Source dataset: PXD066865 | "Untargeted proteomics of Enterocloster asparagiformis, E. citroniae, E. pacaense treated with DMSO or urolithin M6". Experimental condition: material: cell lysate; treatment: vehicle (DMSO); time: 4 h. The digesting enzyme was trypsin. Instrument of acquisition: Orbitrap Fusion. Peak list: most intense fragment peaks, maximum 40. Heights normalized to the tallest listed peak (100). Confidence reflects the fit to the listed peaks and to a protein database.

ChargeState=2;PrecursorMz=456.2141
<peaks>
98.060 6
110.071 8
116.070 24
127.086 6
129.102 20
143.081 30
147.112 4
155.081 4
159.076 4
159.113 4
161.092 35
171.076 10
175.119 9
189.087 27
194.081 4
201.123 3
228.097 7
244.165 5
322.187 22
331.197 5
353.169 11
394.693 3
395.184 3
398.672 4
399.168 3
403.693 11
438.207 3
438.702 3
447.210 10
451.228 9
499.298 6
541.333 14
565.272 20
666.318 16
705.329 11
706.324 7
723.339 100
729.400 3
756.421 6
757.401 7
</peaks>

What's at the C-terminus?
R, arginine.

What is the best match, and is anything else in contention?
STGTNEFR
Estimated confidence: 99%

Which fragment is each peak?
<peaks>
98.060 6 [unknown]
110.071 8 [unknown]
116.070 24 [unknown]
127.086 6 [unknown]
129.102 20 [unknown]
143.081 30 [unknown]
147.112 4 [unknown]
155.081 4 [unknown]
159.076 4 [internal TG]
159.113 4 [unknown]
161.092 35 [a2]
171.076 10 [b2-H2O]
175.119 9 [y1]
189.087 27 [b2]
194.081 4 [unknown]
201.123 3 [unknown]
228.097 7 [b3-H2O]
244.165 5 [unknown]
322.187 22 [y2]
331.197 5 [unknown]
353.169 11 [y6-H2O(2+)]
394.693 3 [unknown]
395.184 3 [unknown]
398.672 4 [unknown]
399.168 3 [unknown]
403.693 11 [y7-H2O(2+)]
438.207 3 [unknown]
438.702 3 [unknown]
447.210 10 [p-H2O(2+)]
451.228 9 [y3]
499.298 6 [unknown]
541.333 14 [unknown]
565.272 20 [y4]
666.318 16 [y5]
705.329 11 [y6-H2O]
706.324 7 [unknown]
723.339 100 [y6]
729.400 3 [unknown]
756.421 6 [unknown]
757.401 7 [unknown]
</peaks>

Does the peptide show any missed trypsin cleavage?
Missed cleavages: none.

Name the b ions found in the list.
b2.